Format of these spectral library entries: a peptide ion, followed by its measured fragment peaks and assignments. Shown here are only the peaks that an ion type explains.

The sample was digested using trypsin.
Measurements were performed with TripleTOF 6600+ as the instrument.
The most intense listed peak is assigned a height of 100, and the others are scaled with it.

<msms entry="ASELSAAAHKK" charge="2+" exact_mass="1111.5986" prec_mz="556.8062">
<mz_values>141.064 147.111 159.073 270.107 288.119 401.199 412.264 483.306 521.282 625.380 712.419 825.489 838.400 936.515 949.461 954.531 966.489</mz_values>
<intensity_values>17 17 11 28 33 22 20 28 17 50 100 39 22 11 11 17 11</intensity_values>
<label>"b2-H2O" "y1" "b2" "b3-H2O" "b3" "b4" "y3" "y4" "y10++" "y6" "y7" "y8" "b9" "y9-H2O" "b10-NH3" "y9" "b10"</label>
</msms>
Match probability: 0.99

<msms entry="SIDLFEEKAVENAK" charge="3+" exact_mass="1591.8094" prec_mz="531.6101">
<mz_values>120.081 129.101 147.112 173.129 201.123 229.119 277.118 316.151 332.188 376.186 461.231 500.258 505.231 560.302 631.343 759.429 888.477 1017.517 1164.587 1277.666 1374.685 1392.700 1505.777 1592.812</mz_values>
<intensity_values>3 3 1 64 15 2 1 6 2 2 2 1 1 2 5 3 4 2 13 8 1 100 1 1</intensity_values>
<label>"Imm-F" "y1-H2O" "y1" "a2" "b2" "internal-ID" "internal-FE" "b3" "y3" "internal-DLF" "y4" "y9-H2O++" "internal-DLFE" "y5" "y6" "y7" "y8" "y9" "y10" "y11" "y12-H2O" "y12" "y13" "precursor"</label>
</msms>
Match probability: 0.99